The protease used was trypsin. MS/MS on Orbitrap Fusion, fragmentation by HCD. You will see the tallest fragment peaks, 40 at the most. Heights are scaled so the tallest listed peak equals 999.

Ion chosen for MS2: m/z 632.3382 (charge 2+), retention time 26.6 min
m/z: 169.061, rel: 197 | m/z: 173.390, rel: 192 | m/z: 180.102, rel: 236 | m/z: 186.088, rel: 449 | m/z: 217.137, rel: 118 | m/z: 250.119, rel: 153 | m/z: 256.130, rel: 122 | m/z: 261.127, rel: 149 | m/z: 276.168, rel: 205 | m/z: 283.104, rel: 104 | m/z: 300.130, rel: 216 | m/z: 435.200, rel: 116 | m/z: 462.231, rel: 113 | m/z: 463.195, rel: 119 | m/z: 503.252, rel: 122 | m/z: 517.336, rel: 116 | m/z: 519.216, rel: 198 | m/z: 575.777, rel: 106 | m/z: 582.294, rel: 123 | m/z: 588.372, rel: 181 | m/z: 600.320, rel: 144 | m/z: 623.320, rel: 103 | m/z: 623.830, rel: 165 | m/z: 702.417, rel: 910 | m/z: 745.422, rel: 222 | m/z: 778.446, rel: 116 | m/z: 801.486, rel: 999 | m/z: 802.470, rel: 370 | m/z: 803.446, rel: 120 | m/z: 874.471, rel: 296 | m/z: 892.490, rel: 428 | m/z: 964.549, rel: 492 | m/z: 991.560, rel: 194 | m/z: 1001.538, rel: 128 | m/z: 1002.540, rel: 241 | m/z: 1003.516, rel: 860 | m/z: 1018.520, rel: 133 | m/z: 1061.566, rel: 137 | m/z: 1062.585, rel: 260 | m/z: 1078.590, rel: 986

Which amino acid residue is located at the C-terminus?
K, lysine.

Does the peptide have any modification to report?
No, none.

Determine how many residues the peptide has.
12 residues.

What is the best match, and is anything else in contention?
GQNYVNATGLVK
Match confidence: near certain

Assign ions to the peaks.
801.486,y8
1078.590,y10
702.417,y7
964.549,y9
186.088,b2
300.130,b3
169.061,b2-NH3
588.372,y6
623.830,precursor-NH3²⁺
1061.566,y10-NH3
463.195,b4
517.336,y5
435.200,a4
283.104,b3-NH3

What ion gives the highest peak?
m/z 801.486 = y8; the last 8 residues (VNATGLVK), charge 1+.